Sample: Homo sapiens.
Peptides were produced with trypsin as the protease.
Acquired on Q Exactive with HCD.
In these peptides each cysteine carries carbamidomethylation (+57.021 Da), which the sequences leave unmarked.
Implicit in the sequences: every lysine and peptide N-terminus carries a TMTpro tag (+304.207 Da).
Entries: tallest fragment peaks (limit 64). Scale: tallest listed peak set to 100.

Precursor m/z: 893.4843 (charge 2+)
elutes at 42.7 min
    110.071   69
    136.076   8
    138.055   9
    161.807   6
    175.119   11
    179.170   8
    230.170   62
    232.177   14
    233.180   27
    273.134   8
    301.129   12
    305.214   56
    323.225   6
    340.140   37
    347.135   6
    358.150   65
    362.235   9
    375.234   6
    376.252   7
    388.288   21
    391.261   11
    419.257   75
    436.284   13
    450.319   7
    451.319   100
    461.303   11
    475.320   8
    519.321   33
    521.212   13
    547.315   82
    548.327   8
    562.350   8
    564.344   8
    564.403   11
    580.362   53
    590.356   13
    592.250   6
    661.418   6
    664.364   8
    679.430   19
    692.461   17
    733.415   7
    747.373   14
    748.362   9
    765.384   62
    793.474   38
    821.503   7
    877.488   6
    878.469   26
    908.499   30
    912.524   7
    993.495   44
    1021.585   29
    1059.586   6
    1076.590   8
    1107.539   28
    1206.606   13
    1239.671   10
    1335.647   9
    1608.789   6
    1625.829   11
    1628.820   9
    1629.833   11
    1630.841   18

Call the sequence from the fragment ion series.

The precursor at m/z 893.4843 with charge 2+ has a neutral mass of 1784.954 Da.

With water plus a proton (19.018) as the starting point, the y ladder from the C-terminus reads:
y1 451.319: +432.301 = K(+304.21)
y2 580.362: +129.043 = E
y3 679.430: +99.068 = V
y4 793.474: +114.044 = N
y5 908.499: +115.025 = D
y6 1021.585: +113.086 = L/I
Between the last y ion and the whole peptide (MH+): 764.38 = an unresolved gap

From a start of one proton (1.007), the b ions read from the N-terminal end:
b1 419.257: +418.250 = N with the terminal +304.21
b2 547.315: +128.058 = Q
b 765.384: +218.069 = a gap, perhaps A + M(+15.99), or M + S
b 878.469: +113.085 = L/I
b 993.495: +115.026 = D
b 1107.539: +114.044 = N
b 1206.606: +99.067 = V
b 1335.647: +129.041 = E
From the last b ion to the whole peptide (MH+, less water): 432.30 = K(+304.21)

Result: NQ[gap 218.069]LDNVEK, incomplete where a mass is shown. L stands for leucine or isoleucine, which have the same mass.

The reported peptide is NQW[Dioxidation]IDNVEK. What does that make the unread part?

218.069: W[Dioxidation], 218.069 by calculation
Total: 1784.955 Da calculated, 1784.954 Da from the precursor.

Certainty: 90%
Annotated peaks: 451.319 (y1), 547.315 (b2), 419.257 (b1), 765.384 (b3), 305.214 (tag ion), 580.362 (y2), 993.495 (b5), 793.474 (y4), 519.321 (a2), 908.499 (y5), 1021.585 (y6), 1107.539 (b6), 878.469 (b4), 679.430 (y3), 747.373 (b3-H2O), 1206.606 (b7), 391.261 (a1), 1335.647 (b8), 748.362 (b3-NH3), 562.350 (y2-H2O), 661.418 (y3-H2O), 347.135 (int(QW[Dioxidation]))